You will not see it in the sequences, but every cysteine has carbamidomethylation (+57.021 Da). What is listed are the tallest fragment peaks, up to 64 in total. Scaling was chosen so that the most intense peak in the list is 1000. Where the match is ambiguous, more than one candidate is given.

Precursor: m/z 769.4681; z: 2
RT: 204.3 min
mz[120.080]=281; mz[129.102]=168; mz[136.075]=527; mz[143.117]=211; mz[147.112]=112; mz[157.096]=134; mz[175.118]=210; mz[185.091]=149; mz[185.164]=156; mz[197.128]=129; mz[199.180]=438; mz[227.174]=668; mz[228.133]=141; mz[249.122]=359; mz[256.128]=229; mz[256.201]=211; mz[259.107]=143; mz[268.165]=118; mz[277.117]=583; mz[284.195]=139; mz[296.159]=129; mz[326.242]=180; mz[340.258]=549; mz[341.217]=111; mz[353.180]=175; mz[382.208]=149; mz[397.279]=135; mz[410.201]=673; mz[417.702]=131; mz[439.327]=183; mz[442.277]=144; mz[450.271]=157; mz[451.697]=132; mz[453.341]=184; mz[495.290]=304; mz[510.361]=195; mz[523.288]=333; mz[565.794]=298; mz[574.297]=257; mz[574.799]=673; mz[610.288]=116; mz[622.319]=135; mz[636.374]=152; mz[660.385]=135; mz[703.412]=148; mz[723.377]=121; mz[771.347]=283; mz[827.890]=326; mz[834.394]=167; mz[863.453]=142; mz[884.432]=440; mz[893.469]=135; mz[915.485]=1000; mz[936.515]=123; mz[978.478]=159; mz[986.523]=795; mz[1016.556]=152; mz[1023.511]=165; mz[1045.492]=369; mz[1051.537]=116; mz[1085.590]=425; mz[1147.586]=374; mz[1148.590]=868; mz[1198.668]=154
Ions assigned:
175.12 y1+
199.18 a2+
227.17 b2+
268.17 int. VAP
284.20 int. LVA
326.24 int. LLV
340.26 b3+
397.28 int. LLVA
439.33 int. LLLV
442.28 y4-H2O+
453.34 b4+
703.41 y7+
915.49 y9+
986.52 y10+
1085.59 y11+
1198.67 y12+
Ranked matches: {"LLLLVAPDGVSTLAR": 0.99}
Mods: none
Chemical formula: C70H124N18O20
Precursor mass error: -1.5 ppm
Share of listed intensity explained: 32%
Observed mass: 1536.922 Da

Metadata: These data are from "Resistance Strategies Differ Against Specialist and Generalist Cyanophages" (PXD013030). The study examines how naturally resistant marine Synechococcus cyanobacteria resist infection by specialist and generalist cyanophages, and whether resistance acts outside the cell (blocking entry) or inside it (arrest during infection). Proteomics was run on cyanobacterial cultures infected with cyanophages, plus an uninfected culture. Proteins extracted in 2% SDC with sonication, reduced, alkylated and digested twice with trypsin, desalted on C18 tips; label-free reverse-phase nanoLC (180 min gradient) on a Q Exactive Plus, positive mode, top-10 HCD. Conditions of this sample: organism: Synechococcus; treatment: cyanophage infection. Cleavage enzyme: trypsin. Fragment ions were generated by HCD.